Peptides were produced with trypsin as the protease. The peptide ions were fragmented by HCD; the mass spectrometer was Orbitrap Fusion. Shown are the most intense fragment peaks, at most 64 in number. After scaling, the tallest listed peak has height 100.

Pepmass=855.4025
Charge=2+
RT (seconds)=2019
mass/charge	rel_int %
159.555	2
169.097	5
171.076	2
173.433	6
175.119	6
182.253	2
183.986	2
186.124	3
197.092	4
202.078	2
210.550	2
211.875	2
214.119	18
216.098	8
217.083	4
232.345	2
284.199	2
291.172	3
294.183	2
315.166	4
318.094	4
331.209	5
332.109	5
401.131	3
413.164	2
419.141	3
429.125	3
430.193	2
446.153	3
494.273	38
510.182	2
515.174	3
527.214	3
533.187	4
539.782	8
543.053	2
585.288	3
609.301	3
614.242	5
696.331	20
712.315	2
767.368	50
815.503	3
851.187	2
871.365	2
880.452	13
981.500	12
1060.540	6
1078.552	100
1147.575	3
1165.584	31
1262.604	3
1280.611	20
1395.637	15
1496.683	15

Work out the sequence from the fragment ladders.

At charge 2+, a precursor m/z of 855.4025 gives a neutral mass of 1708.790 Da.

The y-ion series, read from the C-terminus, with a start of 19.018 (water plus a proton):
y1 175.119: +156.101 = R
y 331.209: +156.090 = a gap consistent with R, or G + V
y 494.273: +163.064 = Y
y 609.301: +115.028 = D
y 696.331: +87.030 = S
y 767.368: +71.037 = A
y 880.452: +113.084 = L/I
y 981.500: +101.048 = T
y 1078.552: +97.052 = P
y 1165.584: +87.032 = S
y 1280.611: +115.027 = D
y 1395.637: +115.026 = D
y 1496.683: +101.046 = T
From the last y ion up to MH+: 213.11 = a gap consistent with G + R, or N + V

The b series is read from the N-terminus and starts from a proton (1.007):
b2 214.119: +213.112 = a gap consistent with G + R, or N + V
b3 315.166: +101.047 = T
b4 430.193: +115.027 = D

These steps get as far as {213.112}TDDSPTLASDY{156.090}R, leaving the gaps open. Any L could be I.

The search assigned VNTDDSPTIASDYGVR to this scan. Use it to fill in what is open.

VN accounts for the 213.112 gap (calc. 213.111).
GV accounts for the 156.090 gap (calc. 156.090).
Its calculated mass is 1708.790 Da, and the precursor gives 1708.790.

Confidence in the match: 0.99
Peak identities:
175.119,y1
331.209,y3
494.273,y4
609.301,y5
696.331,y6
767.368,y7
880.452,y8
981.500,y9
1078.552,y10
539.782,y10(2+)
1165.584,y11
1280.611,y12
1395.637,y13
1496.683,y14
214.119,b2
315.166,b3
430.193,b4
1060.540,y10-H2O
1147.575,y11-H2O
1262.604,y12-H2O
197.092,b2-NH3
413.164,b4-NH3
527.214,b5-H2O
614.242,b6-H2O
186.124,a2
216.098,internal-NT
217.083,internal-TD
318.094,internal-DDS
332.109,internal-TDD
419.141,internal-TDDS
446.153,internal-NTDD
585.288,internal-PTIASD